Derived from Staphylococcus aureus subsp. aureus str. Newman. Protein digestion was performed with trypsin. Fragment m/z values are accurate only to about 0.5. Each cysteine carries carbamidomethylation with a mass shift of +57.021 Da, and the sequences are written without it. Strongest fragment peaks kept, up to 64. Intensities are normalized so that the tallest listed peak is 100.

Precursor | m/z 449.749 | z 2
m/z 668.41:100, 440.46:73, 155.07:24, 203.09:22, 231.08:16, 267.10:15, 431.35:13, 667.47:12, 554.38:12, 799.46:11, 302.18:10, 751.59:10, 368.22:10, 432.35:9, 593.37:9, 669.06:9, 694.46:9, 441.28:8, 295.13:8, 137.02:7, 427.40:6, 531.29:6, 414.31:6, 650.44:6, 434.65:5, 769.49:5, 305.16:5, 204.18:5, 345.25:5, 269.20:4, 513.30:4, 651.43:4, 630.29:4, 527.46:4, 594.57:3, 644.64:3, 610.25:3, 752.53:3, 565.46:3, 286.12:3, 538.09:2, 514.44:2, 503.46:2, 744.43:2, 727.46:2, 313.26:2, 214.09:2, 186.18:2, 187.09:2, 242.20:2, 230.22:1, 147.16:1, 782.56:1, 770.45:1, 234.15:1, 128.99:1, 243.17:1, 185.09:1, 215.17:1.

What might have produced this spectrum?
VMNSVVNK[Label:13C(6)15N(2)]
Est. probability: 99%

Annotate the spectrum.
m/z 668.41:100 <y6>, 440.46:73 <parent-H2O++>, 155.07:24 <y1>, 203.09:22 <a2>, 231.08:16 <b2>, 267.10:15 <?>, 431.35:13 <?>, 667.47:12 <?>, 554.38:12 <y5>, 799.46:11 <y7>, 302.18:10 <?>, 751.59:10 <?>, 368.22:10 <y3>, 432.35:9 <?>, 593.37:9 <?>, 669.06:9 <?>, 694.46:9 <?>, 441.28:8 <?>, 295.13:8 <?>, 137.02:7 <?>, 427.40:6 <?>, 531.29:6 <b5>, 414.31:6 <b4-H2O>, 650.44:6 <y6-H2O>, 434.65:5 <?>, 769.49:5 <?>, 305.16:5 <?>, 204.18:5 <?>, 345.25:5 <b3>, 269.20:4 <y2>, 513.30:4 <b5-H2O>, 651.43:4 <?>, 630.29:4 <b6>, 527.46:4 <?>, 594.57:3 <?>, 644.64:3 <?>, 610.25:3 <?>, 752.53:3 <?>, 565.46:3 <?>, 286.12:3 <?>, 538.09:2 <?>, 514.44:2 <?>, 503.46:2 <?>, 744.43:2 <b7>, 727.46:2 <?>, 313.26:2 <?>, 214.09:2 <?>, 186.18:2 <?>, 187.09:2 <?>, 242.20:2 <?>, 230.22:1 <?>, 147.16:1 <?>, 782.56:1 <?>, 770.45:1 <?>, 234.15:1 <?>, 128.99:1 <?>, 243.17:1 <?>, 185.09:1 <?>, 215.17:1 <?>.

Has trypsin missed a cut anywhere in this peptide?
None.

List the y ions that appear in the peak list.
y1, y2, y3, y5, y6 and y7.

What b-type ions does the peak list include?
b2, b3, b5, b6 and b7.